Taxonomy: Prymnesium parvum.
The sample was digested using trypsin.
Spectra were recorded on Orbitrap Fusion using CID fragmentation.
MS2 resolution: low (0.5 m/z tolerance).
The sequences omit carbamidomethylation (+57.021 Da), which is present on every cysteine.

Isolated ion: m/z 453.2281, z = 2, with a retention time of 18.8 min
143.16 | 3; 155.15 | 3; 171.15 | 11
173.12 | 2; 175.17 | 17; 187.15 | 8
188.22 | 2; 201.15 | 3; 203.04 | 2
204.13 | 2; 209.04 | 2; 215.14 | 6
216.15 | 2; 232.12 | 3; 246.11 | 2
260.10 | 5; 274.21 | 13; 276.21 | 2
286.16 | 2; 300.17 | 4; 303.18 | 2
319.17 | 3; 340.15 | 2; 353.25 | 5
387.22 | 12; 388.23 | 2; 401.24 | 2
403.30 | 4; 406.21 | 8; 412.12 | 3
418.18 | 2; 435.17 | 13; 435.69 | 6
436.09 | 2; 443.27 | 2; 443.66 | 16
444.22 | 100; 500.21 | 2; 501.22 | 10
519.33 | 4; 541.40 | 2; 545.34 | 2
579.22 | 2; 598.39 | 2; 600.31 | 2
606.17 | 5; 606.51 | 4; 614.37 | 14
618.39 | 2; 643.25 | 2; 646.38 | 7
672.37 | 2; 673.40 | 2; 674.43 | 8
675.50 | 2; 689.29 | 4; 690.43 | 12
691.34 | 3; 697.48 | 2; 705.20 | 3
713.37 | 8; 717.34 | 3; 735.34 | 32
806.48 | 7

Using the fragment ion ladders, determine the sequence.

The precursor at m/z 453.2281, charge 2+, has a neutral mass of 904.442 Da.

Stepping through the y ions from the C-terminus, beginning from water plus a proton (19.018):
y2 204.13: +185.11 = a gap, perhaps A + N, or G + K/Q
y3 319.17: +115.04 = D
y4 406.21: +87.04 = S
y5 519.33: +113.12 = L/I
y7 735.34: +216.01 = a gap, perhaps D + T, or E + S
y8 806.48: +71.14 = A
How far from the last y ion to MH+? 98.97 = V

Here is the b series, read from the N-terminus and starting from a proton (1.007):
b2 171.15: +170.14 = a gap, perhaps A + V, or G + L/I
b3 300.17: +129.02 = E
b4 387.22: +87.05 = S
b5 500.21: +112.99 = L/I

Partial sequence: VAESLSD(185.11 Da). Leu and Ile weigh the same, so both are written L.

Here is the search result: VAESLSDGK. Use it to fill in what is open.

Gap 185.11 -> GK (185.116)
The peptide's calculated mass is 904.450 Da.

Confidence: 99%
Interpreted peaks: {"a2": 143.16, "b2": 171.15, "y2-NH3": 187.15, "y2": 204.13, "b3": 300.17, "y3": 319.17, "b4": 387.22, "y4": 406.21, "prec-H2O²⁺": 444.22, "b5": 500.21, "y5-H2O": 501.22, "y5": 519.33, "a7": 674.43, "y7-H2O": 717.34, "y7": 735.34, "y8": 806.48}